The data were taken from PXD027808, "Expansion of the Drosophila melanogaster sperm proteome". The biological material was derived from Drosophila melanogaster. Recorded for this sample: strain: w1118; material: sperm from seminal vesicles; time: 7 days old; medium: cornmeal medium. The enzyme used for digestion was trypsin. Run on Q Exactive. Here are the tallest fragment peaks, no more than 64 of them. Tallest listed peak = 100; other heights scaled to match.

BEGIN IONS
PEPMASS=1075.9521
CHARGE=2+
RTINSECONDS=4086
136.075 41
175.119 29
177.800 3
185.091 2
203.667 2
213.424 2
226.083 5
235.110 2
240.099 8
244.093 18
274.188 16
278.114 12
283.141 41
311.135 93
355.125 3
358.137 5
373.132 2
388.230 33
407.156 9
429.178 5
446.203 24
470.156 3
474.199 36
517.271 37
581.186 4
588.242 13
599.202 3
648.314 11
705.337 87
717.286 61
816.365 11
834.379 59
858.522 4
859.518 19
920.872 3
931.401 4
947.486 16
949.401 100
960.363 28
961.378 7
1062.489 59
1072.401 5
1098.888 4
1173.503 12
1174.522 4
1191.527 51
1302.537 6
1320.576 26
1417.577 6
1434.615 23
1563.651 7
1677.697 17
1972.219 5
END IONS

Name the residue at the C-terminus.
Arginine (R)

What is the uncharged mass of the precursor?
The m/z less the proton mass (1.00728), all multiplied by 2, is 2149.890 Da.

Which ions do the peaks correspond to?
175.119: y(1) | 274.188: y(2) | 388.230: y(3) | 517.271: y(4) | 648.314: y(5) | 705.337: y(6) | 834.379: y(7) | 949.401: y(8) | 1062.489: y(9) | 1191.527: y(10) | 1320.576: y(11) | 1434.615: y(12) | 1563.651: y(13) | 1677.697: y(14) | 920.872: y(15)++ | 240.099: b(3) | 311.135: b(4) | 474.199: b(5) | 588.242: b(6) | 717.286: b(7) | 960.363: b(9) | 816.365: y(7)-H2O | 931.401: y(8)-H2O | 1173.503: y(10)-H2O | 1174.522: y(10)-NH3 | 1417.577: y(12)-NH3 | 1072.401: b(10)-NH3 | 283.141: a(4) | 446.203: a(5) | 226.083: int(NE-H2O) | 235.110: int(AY) | 244.093: int(NE) | 278.114: int(YN) | 355.125: int(ENE-H2O) | 358.137: int(NEN) | 373.132: int(ENE) | 407.156: int(YNE) | 136.075: imm Y

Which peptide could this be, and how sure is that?
[Gln->pyro-Glu]-QGAAYNENEELDEGMENVR
Certainty: 0.99

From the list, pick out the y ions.
y1, y2, y3, y4, y5, y6, y7, y8, y9, y10, y11, y12, y13, y14 and y15.